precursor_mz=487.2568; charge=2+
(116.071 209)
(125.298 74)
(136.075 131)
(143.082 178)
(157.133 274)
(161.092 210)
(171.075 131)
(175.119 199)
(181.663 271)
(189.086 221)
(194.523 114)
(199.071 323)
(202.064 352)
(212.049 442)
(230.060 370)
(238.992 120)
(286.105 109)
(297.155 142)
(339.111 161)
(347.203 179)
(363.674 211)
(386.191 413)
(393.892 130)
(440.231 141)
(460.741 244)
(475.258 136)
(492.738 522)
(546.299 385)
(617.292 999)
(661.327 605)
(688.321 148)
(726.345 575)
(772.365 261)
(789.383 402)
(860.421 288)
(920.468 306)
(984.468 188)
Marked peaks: 157.133: a2 | 175.119: y1 | 347.203: y3 | 386.191: y7-H2O^2+ | 475.258: y4 | 546.299: y5 | 661.327: y6 | 772.365: y7-NH3 | 789.383: y7 | 860.421: y8
Interpretation: LAQDAQTAR
Confidence: 99%
Chemical formula: C39H68N14O15
Theoretical neutral mass: 972.4989 Da
Error: +0.2 ppm
Source protein: Antitoxin VapB2 (vapB2, O07227)
Species: Mycobacterium tuberculosis

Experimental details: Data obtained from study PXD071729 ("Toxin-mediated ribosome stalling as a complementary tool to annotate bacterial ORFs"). The specimen is from Mycobacterium tuberculosis H37Rv. Protein digestion was performed with trypsin. Data acquired on Orbitrap Eclipse.